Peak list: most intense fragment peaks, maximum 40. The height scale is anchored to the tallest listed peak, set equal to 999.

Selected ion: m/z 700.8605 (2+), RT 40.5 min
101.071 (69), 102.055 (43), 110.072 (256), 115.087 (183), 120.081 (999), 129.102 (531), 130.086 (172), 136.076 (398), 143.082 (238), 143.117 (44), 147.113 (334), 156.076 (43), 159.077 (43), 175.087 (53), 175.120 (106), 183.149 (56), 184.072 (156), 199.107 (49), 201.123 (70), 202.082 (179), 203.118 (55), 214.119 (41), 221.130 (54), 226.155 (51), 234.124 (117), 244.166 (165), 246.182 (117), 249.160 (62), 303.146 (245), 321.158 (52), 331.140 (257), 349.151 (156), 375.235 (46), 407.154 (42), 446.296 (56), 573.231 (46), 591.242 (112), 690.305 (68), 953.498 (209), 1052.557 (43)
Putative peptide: (carb)-GTFVDYQTTVVK, 0.90
Share of listed intensity explained: 64%
Fragment matches:
- y1, 147.113
- y2, 246.182
- y4, 446.296
- y8, 953.498
- y9, 1052.557
- b2, 202.082
- b3, 349.151
- y1-H2O, 129.102
- y1-NH3, 130.086
- b2-H2O, 184.072
- b3-H2O, 331.140
- a3, 321.158
- int(TV), 201.123
- int(DYQ), 407.154
- imm(Q), 101.071
- imm(F), 120.081
- imm(Y), 136.076

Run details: Organism: Homo sapiens. The sample: material: lung tissue; clinical group: adjacent non-tumor lung; method: label-free LC-MS/MS, Q Exactive, basic reversed-phase fractionation; fraction: bRPLC fraction 01. Digestion protease: trypsin. Fragmentation was carried out by HCD.